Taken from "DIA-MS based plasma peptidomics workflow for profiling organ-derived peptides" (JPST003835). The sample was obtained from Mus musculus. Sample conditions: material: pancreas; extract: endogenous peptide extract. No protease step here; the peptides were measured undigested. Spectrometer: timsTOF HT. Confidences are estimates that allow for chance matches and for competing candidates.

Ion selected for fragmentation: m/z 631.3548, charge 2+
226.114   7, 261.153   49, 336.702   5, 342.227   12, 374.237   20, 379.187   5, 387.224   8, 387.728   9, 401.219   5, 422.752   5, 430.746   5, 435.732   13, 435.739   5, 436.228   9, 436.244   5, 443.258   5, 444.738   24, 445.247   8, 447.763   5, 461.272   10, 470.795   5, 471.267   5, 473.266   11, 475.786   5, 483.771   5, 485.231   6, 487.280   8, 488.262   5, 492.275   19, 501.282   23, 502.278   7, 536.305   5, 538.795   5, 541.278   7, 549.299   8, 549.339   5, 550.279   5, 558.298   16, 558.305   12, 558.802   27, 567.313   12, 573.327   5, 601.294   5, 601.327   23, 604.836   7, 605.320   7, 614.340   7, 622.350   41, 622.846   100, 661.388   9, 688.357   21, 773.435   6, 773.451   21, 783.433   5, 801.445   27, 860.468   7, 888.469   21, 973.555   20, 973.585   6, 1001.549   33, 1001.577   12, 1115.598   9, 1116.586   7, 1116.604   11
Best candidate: GKRMQSLSLNK
Estimated confidence: high
Lower-ranked matches: none found
Modifications: none
Elemental formula: C52H96N18O16S
Theoretical neutral mass: 1260.6972 Da
Bond coverage: 9 of 10
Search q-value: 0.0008
Protein match: 28 kDa heat- and acid-stable phosphoprotein (Pdap1, Q3UHX2)
Position in protein: 171-181
Organism: Mus musculus
Neutral mass: 1260.695 Da
Stretches of unproven order: G1-K2
Assigned peaks: y2 261.153; b3 342.227; y3 374.237; b7^2+ 401.219; b8-H2O^2+ 435.732; b8-NH3^2+ 436.228; y4-H2O 443.258; b8^2+ 444.738; y4 461.272; b4 473.266; b9-H2O^2+ 492.275; b9^2+ 501.282; y9^2+ 538.795; b10-H2O^2+ 549.299; b10^2+ 558.305; a5 573.327; b5 601.327; precursor-H2O^2+ 622.350; precursor-NH3^2+ 622.846; y6 661.388; b6 688.357; b7-H2O 783.433; b7 801.445; b8 888.469; a9 973.555; b9 1001.549; b10 1115.598; b10 isotope 1116.604